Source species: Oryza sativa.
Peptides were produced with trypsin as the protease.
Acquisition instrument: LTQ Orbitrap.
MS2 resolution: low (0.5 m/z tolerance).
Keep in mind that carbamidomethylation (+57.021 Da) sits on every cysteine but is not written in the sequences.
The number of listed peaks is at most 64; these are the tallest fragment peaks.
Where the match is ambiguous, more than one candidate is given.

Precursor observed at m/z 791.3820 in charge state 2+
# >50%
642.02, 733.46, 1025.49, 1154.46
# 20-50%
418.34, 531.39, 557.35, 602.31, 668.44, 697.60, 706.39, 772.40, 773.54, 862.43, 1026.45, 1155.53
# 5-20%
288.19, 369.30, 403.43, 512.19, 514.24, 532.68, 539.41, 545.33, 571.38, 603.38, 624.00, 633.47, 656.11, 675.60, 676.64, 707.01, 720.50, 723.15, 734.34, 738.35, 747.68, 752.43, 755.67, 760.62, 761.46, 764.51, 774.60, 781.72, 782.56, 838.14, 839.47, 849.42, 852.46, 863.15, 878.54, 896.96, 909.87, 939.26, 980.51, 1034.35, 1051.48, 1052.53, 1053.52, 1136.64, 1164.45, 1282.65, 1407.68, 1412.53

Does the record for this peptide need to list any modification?
Nope.

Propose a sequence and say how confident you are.
AVEKEYEMALQDR
Reliability: 99%

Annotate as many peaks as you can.
418.34 y3; 531.39 y4; 602.31 y5; 733.46 y6; 862.43 y7; 1025.49 y8; 1154.46 y9; 1282.65 y10; 642.02 y10++; 706.39 y11++; 557.35 b5; 720.50 b6; 849.42 b7; 980.51 b8; 1051.48 b9; 1164.45 b10; 1407.68 b12; 514.24 y4-NH3; 697.60 y11-H2O++; 539.41 b5-H2O; 1034.35 b9-NH3; 1136.64 a10 or y9-H2O; 603.38 y5 13C; 734.34 y6 13C; 1026.45 y8 13C; 1052.53 b9 13C; 1155.53 y9 13C

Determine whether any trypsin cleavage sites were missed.
1 found, after K4.

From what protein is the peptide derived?
Heat shock protein (Os01g0180800, A0A8J8XXV6), residues 597 to 609.

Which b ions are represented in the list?
b5, b6, b7, b8, b9, b10 and b12.